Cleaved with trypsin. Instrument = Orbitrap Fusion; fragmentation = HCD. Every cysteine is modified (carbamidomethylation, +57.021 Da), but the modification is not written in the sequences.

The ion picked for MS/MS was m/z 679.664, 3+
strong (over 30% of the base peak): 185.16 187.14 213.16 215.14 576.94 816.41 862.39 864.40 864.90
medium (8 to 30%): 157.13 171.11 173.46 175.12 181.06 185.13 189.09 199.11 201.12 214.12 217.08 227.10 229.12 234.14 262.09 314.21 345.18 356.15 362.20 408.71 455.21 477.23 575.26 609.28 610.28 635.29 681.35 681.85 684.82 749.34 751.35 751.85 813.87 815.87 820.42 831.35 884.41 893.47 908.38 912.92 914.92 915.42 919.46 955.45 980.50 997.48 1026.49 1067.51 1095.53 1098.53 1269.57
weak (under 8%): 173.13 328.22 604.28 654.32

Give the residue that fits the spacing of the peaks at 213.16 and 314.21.
The gap is 101.05, which matches threonine (T), residue mass 101.05.

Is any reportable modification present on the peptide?
No reportable modification.

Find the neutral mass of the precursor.
2035.970 Da, where the mass equals 3 times (m/z − 1.00728).

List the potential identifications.
VLTPEEVSDNHPEIDQSK
ID confidence: almost certain, 99%

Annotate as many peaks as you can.
185.16 a2
213.16 b2
816.41 y7
862.39 y15 2+
314.21 b3
356.15 int. PEE
575.26 y15 3+
362.20 y3
234.14 y2
749.34 y13 2+
912.92 y16 2+
477.23 y4
813.87 y14 2+
1269.57 y11
455.21 int. PEEV
684.82 y12 2+
408.71 y7 2+
1067.51 y9
635.29 y11 2+
345.18 y3-NH3